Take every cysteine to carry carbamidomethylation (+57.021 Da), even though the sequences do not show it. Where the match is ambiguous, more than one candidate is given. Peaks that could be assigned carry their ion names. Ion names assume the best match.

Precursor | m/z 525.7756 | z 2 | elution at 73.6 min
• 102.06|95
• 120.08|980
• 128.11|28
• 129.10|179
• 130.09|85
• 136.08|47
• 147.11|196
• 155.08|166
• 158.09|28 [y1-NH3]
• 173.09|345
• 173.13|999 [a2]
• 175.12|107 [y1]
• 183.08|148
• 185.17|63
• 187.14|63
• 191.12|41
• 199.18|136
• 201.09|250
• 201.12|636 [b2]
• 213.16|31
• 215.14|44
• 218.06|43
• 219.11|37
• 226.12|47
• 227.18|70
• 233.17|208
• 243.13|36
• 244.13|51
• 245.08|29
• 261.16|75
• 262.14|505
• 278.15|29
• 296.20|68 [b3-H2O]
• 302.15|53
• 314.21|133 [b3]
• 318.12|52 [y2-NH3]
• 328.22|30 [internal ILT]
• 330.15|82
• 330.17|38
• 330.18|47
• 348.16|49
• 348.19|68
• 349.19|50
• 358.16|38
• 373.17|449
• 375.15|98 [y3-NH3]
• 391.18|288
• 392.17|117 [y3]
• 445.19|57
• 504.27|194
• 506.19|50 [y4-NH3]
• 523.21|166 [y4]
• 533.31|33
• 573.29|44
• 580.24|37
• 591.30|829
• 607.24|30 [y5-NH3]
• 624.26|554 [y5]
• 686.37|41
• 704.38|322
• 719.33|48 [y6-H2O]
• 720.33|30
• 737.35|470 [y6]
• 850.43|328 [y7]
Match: SIILTMGCR
Assignment confidence: 99%
PTMs: only the fixed ones
Formula: C43H79N13O13S2
Theoretical neutral mass: 1049.5362 Da
Mass error: +0.5 ppm
Intensity explained: 37%
Bonds covered: 6 of 8
Protein: Pyridine nucleotide-disulfide oxidoreductase (HMPREF0397_0780, D5RC45)
Position in protein: 112-120
Further peaks fit a co-eluting peptide: EAFLSIEDK, 2+, precursor 526.27. Ions: y1 147.11, b2 201.09, y2 262.14, b3 348.16, y3 391.18, y4 504.27, y5 591.30, y6 704.38

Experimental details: Sample source (organism): Fusobacterium nucleatum subsp. nucleatum ATCC 23726. Recorded for this sample: strain: ATCC 23726; material: cells; genome: NZ_CP028109.1. Proteins were cut into peptides with trypsin. Instrument: Orbitrap Fusion (fragmentation by HCD).